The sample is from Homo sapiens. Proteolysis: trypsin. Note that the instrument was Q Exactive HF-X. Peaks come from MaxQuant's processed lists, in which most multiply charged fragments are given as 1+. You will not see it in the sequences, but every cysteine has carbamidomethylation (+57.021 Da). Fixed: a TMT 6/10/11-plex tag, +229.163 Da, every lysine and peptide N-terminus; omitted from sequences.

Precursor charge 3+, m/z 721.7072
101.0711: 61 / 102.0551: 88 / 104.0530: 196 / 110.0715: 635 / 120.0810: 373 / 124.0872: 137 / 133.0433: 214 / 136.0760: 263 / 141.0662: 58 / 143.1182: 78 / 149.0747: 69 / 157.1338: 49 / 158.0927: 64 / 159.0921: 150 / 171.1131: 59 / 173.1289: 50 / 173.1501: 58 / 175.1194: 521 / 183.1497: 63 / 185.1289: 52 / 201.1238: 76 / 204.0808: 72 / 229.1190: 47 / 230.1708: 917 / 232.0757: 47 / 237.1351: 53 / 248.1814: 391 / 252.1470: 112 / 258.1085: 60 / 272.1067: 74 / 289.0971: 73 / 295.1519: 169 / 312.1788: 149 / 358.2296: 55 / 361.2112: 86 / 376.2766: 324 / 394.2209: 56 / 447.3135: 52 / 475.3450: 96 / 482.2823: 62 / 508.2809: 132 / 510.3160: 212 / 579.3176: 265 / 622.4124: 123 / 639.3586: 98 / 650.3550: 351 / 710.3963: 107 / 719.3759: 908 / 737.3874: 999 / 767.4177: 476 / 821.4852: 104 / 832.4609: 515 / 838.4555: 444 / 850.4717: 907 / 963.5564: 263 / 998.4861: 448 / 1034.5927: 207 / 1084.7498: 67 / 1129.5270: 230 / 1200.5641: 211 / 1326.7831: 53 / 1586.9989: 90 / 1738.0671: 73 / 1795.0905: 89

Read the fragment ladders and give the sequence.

The precursor appears at m/z 721.7072 with charge 3+; its neutral mass is 2162.100 Da.

y ions read from the C-terminal end; the starting point is water plus a proton (19.018):
y1 175.1194: +156.1016 = R
y2 312.1788: +137.0594 = H
y4 510.3160: +198.1372 = a mass that would fit V + V
y5 639.3586: +129.0426 = E
y6 710.3963: +71.0377 = A
y7 767.4177: +57.0214 = G
y8 838.4555: +71.0378 = A
y9 998.4861: +160.0306 = C(+57.02)
y10 1129.5270: +131.0409 = M
y11 1200.5641: +71.0371 = A
Whole peptide (MH+) minus the last y ion: 962.54 = residues not identified by this step

b series from the N-terminal end, starting value H+ (1.007):
b1 361.2112: +360.2039 = M with the terminal +229.16
b2 508.2809: +147.0697 = F
b3 579.3176: +71.0367 = A
b4 650.3550: +71.0374 = A
b5 737.3874: +87.0324 = S
b6 850.4717: +113.0843 = L/I
b7 963.5564: +113.0847 = L/I
b8 1034.5927: +71.0363 = A

From these steps alone: MFAASLLAMCAGAE<gap 198.1372>HR. L is written for L/I.

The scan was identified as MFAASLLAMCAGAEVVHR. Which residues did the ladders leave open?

VV weighs 198.137, for the gap of 198.1372.
The whole peptide comes to 2162.100 Da, against 2162.100 measured.

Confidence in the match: confident, 99%
Ions assigned: [(737.3874, "b(5)"), (230.1708, "tag ion"), (719.3759, "b(5)-18"), (850.4717, "b(6)"), (110.0715, "immonium H"), (175.1194, "y(1)"), (832.4609, "b(6)-18"), (767.4177, "y(7)"), (998.4861, "y(9)"), (838.4555, "y(8)"), (120.0810, "immonium F"), (650.3550, "b(4)"), (579.3176, "b(3)"), (963.5564, "b(7)"), (1129.5270, "y(10)"), (133.0433, "immonium C(cam)"), (510.3160, "y(4)"), (1200.5641, "y(11)"), (1034.5927, "b(8)"), (104.0530, "immonium M"), (295.1519, "y(2)-17"), (312.1788, "y(2)"), (508.2809, "b(2)"), (710.3963, "y(6)"), (639.3586, "y(5)"), (102.0551, "immonium E"), (361.2112, "b(1)"), (201.1238, "int SL"), (289.0971, "int CAG"), (204.0808, "int CA-28"), (158.0927, "y(1)-17"), (258.1085, "int GAE"), (394.2209, "y(3)-17"), (237.1351, "int VH"), (185.1289, "int LA"), (173.1289, "int SL-28"), (157.1338, "int LA-28"), (229.1190, "int EV"), (232.0757, "int CA")]